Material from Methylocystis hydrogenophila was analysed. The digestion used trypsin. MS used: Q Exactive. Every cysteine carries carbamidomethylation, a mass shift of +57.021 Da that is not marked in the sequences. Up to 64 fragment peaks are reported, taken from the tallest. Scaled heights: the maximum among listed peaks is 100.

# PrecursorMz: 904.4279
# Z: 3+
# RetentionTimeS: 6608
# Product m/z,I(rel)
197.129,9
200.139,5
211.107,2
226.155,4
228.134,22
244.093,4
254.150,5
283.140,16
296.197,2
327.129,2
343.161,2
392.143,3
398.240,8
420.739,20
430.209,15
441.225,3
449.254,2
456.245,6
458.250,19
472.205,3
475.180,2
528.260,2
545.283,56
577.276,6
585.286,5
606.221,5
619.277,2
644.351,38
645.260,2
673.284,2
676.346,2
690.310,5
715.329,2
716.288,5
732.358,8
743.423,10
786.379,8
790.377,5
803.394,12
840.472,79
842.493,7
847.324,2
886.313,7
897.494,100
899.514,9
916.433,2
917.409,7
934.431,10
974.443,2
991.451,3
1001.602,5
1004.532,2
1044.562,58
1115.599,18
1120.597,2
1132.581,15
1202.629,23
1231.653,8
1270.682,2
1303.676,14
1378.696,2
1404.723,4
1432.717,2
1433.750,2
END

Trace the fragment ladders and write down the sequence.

The neutral mass is 2710.262 Da for the 3+ precursor at m/z 904.4279.

y series, read from the C-terminus, beginning at water plus a proton (19.018):
y? 458.250: +439.232 = a gap, not read here
y? 545.283: +87.033 = S
y? 644.351: +99.068 = V
y? 743.423: +99.072 = V
y? 840.472: +97.049 = P
y? 897.494: +57.022 = G
y? 1044.562: +147.068 = F
y? 1115.599: +71.037 = A
y? 1202.629: +87.030 = S
y? 1303.676: +101.047 = T
y? 1432.717: +129.041 = E
Delta (MH+ - last y): 1278.55 = a gap, not read here

b series | from N-terminus | start H+ (1.007):
b2 228.134: +227.127 = a gap that may be A + R, or L/I + N, or Q + V (this step gives no order)
b4 456.245: +228.111 = a gap that may be D + L/I, or E + V, or M + P (this step gives no order)
b5 585.286: +129.041 = E
b6 732.358: +147.072 = F
b7 803.394: +71.036 = A
b8 934.431: +131.037 = M
b9 991.451: +57.020 = G

The complement of y 1432.717 lies 288.11 from b 991.451: a gap that may be C(+57.02) + K, or C(+57.02) + Q (this step gives no order)

From these steps alone: (227.127 Da)(228.111 Da)EFAMG(288.11 Da)ETSAFGPVVS(439.232 Da).

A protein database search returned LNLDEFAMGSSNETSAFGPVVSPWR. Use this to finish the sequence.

227.127: LN, 227.127 by calculation
228.111: LD, 228.111 by calculation
288.11: SSN, 288.107 by calculation
439.232: PWR, 439.233 by calculation
The whole peptide comes to 2710.270 Da, against 2710.262 measured.

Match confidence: almost certain, 99%
Fragment assignments: y3 = 458.250, y4 = 545.283, y5 = 644.351, y6 = 743.423, y7 = 840.472, y7++ = 420.739, y8 = 897.494, y8++ = 449.254, y9 = 1044.562, y10 = 1115.599, y11 = 1202.629, y12 = 1303.676, y13 = 1432.717, b2 = 228.134, b4 = 456.245, b5 = 585.286, b6 = 732.358, b7 = 803.394, b8 = 934.431, b9 = 991.451, y3-NH3 = 441.225, y4-NH3 = 528.260, b2-NH3 = 211.107, b6-NH3 = 715.329, b8-NH3 = 917.409, a2 = 200.139, internal PV = 197.129, internal NE = 244.093, internal GPV = 254.150, internal PVV = 296.197, internal NLD = 343.161, internal DEF = 392.143, internal NLDE = 472.205